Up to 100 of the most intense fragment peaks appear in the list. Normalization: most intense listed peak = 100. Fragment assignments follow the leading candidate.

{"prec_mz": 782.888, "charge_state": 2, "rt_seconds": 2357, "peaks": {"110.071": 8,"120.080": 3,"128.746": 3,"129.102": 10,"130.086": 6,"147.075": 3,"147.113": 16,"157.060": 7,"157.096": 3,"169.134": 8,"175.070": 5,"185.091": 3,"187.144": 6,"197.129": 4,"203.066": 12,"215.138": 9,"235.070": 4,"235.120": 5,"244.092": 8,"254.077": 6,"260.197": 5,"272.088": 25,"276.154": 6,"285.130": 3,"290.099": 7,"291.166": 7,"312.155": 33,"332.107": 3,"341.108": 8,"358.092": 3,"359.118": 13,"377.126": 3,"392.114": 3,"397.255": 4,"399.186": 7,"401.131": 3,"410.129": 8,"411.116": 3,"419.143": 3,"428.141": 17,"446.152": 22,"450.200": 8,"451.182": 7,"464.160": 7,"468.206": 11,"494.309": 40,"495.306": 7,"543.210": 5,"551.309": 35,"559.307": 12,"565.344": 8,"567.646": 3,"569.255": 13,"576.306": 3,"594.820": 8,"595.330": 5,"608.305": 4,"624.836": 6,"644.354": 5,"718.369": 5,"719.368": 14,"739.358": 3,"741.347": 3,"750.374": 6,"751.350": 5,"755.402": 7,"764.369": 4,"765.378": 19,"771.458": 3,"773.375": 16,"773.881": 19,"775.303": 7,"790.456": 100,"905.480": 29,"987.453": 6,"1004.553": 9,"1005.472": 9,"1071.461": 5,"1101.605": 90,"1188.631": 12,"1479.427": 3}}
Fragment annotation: 147.113: y1; 260.197: y2; 397.255: y3; 494.309: y4; 565.344: y5; 790.456: y7; 905.480: y8; 1004.553: y9; 1101.605: y10; 551.309: y10(2+); 1188.631: y11; 594.820: y11(2+); 203.066: b2; 290.099: b3; 377.126: b4; 464.160: b5; 775.303: b8; 1071.461: b11; 129.102: y1-18; 130.086: y1-17; 272.088: b3-18; 359.118: b4-18; 446.152: b5-18; 543.210: b6-18; 175.070: a2; 773.881: parent-18(2+); 157.096: int SP-28; 169.134: int PV-28; 185.091: int SP; 197.129: int PV; 235.120: int PH; 312.155: int PVD; 399.186: int SPVD; 608.305: int PVDPQA; 644.354: int PQAPHI; 110.071: imm H
Peptide call: DSSSSPVDPQAPHIK 99%
Elemental formula: C66H105N19O25
Monoisotopic mass: 1563.7529 Da
Backbone bonds with an ion: 12 of 14
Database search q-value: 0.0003
Organism: Rattus norvegicus
Order not fixed by the main ion series: D1-S2, P9-Q10

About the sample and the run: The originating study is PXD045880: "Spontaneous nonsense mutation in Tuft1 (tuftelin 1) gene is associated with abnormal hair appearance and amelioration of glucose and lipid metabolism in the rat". organism=Rattus norvegicus. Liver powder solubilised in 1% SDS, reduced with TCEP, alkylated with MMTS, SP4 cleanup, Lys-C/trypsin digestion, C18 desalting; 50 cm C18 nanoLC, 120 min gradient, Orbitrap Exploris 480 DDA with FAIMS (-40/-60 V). The digestion used trypsin. Note that the data were acquired on Orbitrap Exploris 480 with HCD fragmentation.